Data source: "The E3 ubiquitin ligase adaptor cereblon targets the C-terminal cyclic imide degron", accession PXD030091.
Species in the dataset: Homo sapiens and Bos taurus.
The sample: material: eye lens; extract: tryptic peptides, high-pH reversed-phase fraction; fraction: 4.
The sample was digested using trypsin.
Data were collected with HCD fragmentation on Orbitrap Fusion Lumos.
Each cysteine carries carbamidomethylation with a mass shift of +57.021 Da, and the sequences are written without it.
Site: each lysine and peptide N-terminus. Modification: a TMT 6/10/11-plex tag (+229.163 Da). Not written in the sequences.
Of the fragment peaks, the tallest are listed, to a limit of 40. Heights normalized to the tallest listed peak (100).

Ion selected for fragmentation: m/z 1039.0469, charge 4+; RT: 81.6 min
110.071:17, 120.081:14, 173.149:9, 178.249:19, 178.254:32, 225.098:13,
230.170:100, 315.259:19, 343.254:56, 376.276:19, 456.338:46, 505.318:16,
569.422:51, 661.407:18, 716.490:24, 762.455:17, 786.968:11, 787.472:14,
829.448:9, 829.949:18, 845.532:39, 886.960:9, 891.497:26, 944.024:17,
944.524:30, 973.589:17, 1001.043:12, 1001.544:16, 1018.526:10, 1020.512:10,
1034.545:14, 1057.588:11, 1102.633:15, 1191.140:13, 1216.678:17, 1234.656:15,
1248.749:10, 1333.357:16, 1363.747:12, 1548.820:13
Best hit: IIIFEQENFQGHSHELN[Deamidated]GPCPNLKETGVEK
Estimated probability: 55%
Runners-up: IIIFEQENFQGHSHELNGPCPNLKETGVEK isolated at M+1, 30%; none of these, 15%
Observed mass: 4152.158 Da
Peak identities under the best match: cleaved tag 230.170, b1+ 343.254, b3+ 569.422, b2+ 456.338, b5+ 845.532, y13++ iso1 944.524, y6+ 891.497, b4+ 716.490, a1+ 315.259, y1+ 376.276, y4+ 661.407, H immonium 110.071, b6+ 973.589, y5+ 762.455, y13++ 944.024, b8+ 1216.678, y14++ 1001.544, y2+ 505.318, b7+ 1102.633, y18++ 1234.656, precursor-H2O++++ 1034.545, y10++ iso1 787.472, F immonium 120.081, b11+ 1548.820, y17++ 1191.140, int(HS) 225.098, b9+ 1363.747, y10++ 786.968, y7+ 1248.749, b13++ 886.960